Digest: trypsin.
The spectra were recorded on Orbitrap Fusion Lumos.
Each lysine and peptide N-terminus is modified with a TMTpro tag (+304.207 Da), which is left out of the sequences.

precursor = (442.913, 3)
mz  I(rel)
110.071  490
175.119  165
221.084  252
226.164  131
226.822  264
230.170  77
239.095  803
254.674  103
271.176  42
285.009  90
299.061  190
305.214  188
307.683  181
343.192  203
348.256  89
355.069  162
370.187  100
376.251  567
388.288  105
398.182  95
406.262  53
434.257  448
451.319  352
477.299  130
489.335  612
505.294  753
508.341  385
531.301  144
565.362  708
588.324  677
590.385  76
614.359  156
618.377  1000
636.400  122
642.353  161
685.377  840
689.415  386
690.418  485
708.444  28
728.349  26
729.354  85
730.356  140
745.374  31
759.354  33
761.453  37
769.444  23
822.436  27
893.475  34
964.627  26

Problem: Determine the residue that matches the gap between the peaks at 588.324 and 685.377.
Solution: They sit 97.053 apart, and that matches proline (P) (residue mass 97.053).

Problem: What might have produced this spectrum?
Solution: {"EAHPGGWLR": "99%"}

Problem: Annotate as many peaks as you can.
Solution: y1 +R = 175.12, y4 +GWL = 531.30, y5 +G = 588.32, y6 +P = 685.38, y6^2 = 343.19, y7 +H = 822.44, y8 +A = 893.48, b1 +E = 434.26, b2 +A = 505.29, b3 +H = 642.35, y2-NH3 = 271.18, a1 = 406.26, a2 = 477.30, a3 = 614.36, int(PGGW) = 398.18, Imm-H = 110.07, cleaved tag = 305.21
Probably mixed in: AIEAAGGK, charge 3, m/z 442.27; its peaks: y1 = 451.32, b2 = 489.34, y2 = 508.34, y3 = 565.36, b3 = 618.38, y4 = 636.40, b4 = 689.42